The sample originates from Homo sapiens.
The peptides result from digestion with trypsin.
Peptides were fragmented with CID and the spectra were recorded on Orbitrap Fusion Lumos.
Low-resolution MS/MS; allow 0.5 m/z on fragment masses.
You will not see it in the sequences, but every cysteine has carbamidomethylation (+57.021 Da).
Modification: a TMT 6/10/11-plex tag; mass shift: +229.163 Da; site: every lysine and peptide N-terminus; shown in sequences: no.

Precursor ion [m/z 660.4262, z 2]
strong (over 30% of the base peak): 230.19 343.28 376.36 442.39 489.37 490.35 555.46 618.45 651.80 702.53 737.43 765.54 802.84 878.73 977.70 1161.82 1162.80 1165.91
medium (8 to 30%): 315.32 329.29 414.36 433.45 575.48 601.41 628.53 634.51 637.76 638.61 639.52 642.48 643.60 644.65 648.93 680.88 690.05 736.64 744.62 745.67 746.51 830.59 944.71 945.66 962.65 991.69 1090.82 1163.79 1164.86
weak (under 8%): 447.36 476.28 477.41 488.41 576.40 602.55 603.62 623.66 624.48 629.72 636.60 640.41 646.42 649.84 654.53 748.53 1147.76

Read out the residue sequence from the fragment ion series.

The precursor, m/z 660.4262 with charge state 2+, has neutral mass 1318.838 Da.

The y-ion series, read from the C-terminus, with a start of 19.018 (water plus a proton):
y1 376.36: +357.34 = K(+229.16)
y2 490.35: +113.99 = N
y3 618.45: +128.10 = Q
y4 765.54: +147.09 = F
y5 878.73: +113.19 = L/I
y6 977.70: +98.97 = V
The gap from the last y ion to the whole peptide (MH+) is 342.15, which corresponds to L/I with the terminal +229.16

From the N-terminus, the b series, with one proton (1.007) as its origin:
b1 343.28: +342.27 = L/I with the terminal +229.16
b2 442.39: +99.11 = V
b3 555.46: +113.07 = L/I
b4 702.53: +147.07 = F
b5 830.59: +128.06 = Q
b6 944.71: +114.12 = N
MH+ less water exceeds the last b ion by 357.12, corresponding to K(+229.16)

Peptide match LVLFQNK; calc. mass 1318.838 Da. The ladders do not distinguish L from I.

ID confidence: 99%
Annotation:
y1	376.36
y2	490.35
y3	618.45
y4	765.54
y5	878.73
y6	977.70
y6(2+)	489.37
b1	343.28
b2	442.39
b3	555.46
b4	702.53
b5	830.59
b6	944.71
y3-NH3	601.41
y4-NH3	748.53
a1	315.32
a2	414.36
precursor-H2O(2+)	651.80
b6 13C	945.66